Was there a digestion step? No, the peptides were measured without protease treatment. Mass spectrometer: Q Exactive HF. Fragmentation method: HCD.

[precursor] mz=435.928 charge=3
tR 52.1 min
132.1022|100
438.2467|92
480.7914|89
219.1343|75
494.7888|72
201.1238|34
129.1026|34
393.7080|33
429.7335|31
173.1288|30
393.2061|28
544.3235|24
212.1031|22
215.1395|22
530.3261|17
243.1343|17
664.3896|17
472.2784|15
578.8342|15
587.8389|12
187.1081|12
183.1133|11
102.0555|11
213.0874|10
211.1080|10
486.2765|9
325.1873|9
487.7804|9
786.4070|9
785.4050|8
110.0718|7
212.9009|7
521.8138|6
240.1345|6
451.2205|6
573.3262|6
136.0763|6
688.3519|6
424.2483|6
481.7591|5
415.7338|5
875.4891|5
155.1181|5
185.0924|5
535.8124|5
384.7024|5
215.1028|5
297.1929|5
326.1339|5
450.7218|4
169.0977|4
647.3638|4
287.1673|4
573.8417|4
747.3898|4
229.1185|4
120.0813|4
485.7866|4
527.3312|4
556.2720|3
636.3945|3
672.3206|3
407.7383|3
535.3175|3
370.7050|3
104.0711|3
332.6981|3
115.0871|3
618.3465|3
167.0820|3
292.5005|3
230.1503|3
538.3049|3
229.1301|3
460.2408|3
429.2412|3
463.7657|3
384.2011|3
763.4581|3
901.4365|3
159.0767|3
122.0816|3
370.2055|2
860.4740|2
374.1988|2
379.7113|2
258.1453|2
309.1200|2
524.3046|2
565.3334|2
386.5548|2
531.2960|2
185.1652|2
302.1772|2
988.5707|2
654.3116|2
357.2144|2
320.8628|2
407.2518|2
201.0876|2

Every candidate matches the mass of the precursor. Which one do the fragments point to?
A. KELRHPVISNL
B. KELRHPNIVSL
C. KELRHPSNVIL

Candidate B. Counting the matched b and y ions gives 6 for A, 12 for B and 8 for C.

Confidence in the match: firm, 99%
Peak labels: 102.06 imm(E); 110.07 imm(H); 132.10 y1; 169.10 int. VS-H2O; 187.11 int. VS; 201.12 y2-H2O; 212.10 int. PN; 215.14 int. EL-CO; 219.13 y2; 230.15 a2; 240.13 b2-H2O; 243.13 int. EL; 258.15 b2; 325.19 int. PNI; 332.70 b5++; 407.25 int. LRH; 429.24 b7-H2O++; 429.73 b7-NH3++; 438.25 b7++; 485.79 b8-H2O++; 486.28 b8-NH3++; 494.79 b8++; 527.33 b4; 535.32 b9-H2O++; 535.81 b9-NH3++; 544.32 b9++; 578.83 b10-H2O++; 587.84 b10++; 636.39 a5; 647.36 b5-NH3; 664.39 b5; 875.49 b7; 988.57 b8